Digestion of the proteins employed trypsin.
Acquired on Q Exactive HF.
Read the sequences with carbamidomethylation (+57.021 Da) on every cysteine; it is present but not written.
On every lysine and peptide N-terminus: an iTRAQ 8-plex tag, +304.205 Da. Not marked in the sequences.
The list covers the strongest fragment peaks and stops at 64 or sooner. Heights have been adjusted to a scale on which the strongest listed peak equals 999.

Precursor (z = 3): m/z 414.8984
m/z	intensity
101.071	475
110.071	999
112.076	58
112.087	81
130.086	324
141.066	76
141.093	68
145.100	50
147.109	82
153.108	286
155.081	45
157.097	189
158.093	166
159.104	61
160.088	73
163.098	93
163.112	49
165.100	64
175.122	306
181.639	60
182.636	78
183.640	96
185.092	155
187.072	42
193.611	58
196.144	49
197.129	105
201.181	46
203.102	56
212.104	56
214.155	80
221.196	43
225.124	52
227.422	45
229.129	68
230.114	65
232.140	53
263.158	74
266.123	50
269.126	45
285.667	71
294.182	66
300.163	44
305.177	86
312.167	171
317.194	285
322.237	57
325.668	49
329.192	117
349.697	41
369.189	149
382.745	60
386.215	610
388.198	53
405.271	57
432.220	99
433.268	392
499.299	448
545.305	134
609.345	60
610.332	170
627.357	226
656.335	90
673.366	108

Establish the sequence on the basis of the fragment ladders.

For the precursor at m/z 414.8984 in charge state 3+, the neutral mass is 1241.673 Da.

y series (read from the C-terminus; start 19.018, water plus a proton):
y1 175.122: +156.104 = R
y3 317.194: +142.072 = a gap consistent with A + A
y4 432.220: +115.026 = D
y5 545.305: +113.085 = L/I
y6 673.366: +128.061 = Q
Last y -> MH+ (whole peptide): 569.31 = a gap that fits H + Q, after taking off the terminal +304.21 (order open)

Sequence with mass gaps: <569.31>QLD<142.072>R. L stands for leucine or isoleucine, which have the same mass.

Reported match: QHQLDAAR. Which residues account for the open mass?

Gap 569.31 -> (+304.21)-QH (569.323)
Gap 142.072 -> AA (142.074)
Peptide mass: 1241.678 Da (calculated).

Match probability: 0.99
Ion assignments: 110.071 = immonium H, 101.071 = immonium Q, 433.268 = b1, 175.122 = y1, 317.194 = y3, 158.093 = y1-NH3, 545.305 = y5, 673.366 = y6, 432.220 = y4, 656.335 = y6-NH3, 112.087 = immonium R-NH3, 285.667 = b2^2, 229.129 = y2-NH3, 405.271 = a1, 225.124 = y6^3, 300.163 = y3-NH3, 349.697 = b3^2